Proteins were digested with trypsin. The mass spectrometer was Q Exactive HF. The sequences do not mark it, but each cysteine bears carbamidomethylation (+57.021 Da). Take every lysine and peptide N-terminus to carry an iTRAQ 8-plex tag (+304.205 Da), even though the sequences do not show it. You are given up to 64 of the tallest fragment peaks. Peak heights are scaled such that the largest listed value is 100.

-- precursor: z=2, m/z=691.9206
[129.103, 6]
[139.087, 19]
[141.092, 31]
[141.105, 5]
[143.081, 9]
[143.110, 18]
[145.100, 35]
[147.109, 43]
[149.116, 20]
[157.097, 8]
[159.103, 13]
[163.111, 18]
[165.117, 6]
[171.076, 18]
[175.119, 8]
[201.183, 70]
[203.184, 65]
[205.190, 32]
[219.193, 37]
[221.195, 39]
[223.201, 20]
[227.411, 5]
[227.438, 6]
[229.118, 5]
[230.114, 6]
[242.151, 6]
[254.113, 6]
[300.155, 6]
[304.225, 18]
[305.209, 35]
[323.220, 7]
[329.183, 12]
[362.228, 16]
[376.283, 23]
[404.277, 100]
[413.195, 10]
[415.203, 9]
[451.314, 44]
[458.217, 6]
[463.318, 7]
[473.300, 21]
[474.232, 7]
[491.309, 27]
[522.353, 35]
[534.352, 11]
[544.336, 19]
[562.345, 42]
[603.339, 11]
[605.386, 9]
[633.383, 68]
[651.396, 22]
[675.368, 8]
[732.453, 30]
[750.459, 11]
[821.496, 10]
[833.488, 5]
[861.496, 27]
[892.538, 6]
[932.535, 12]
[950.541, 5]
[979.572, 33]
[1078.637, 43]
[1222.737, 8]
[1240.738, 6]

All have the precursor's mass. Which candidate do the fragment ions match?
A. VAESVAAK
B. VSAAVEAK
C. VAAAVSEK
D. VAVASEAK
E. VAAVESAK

Choice B, VSAAVEAK. The counts of b and y ions that match are 6 for A, 14 for B, 4 for C, 8 for D and 6 for E.

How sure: firm, 99%
Peaks accounted for: y1 = 451.314, y2 = 522.353, y3 = 651.396, y4 = 750.459, y5 = 821.496, y6 = 892.538, y7 = 979.572, b1 = 404.277, b2 = 491.309, b3 = 562.345, b4 = 633.383, b5 = 732.453, b6 = 861.496, b7 = 932.535, b2-H2O = 473.300, b3-H2O = 544.336, a1 = 376.283, a2 = 463.318, a3 = 534.352, a4 = 605.386, internal-AA = 143.081, internal-VE = 229.118, internal-SAA = 230.114, internal-AAV = 242.151, internal-AVE = 300.155, internal-SAAV = 329.183, tag ion = 305.209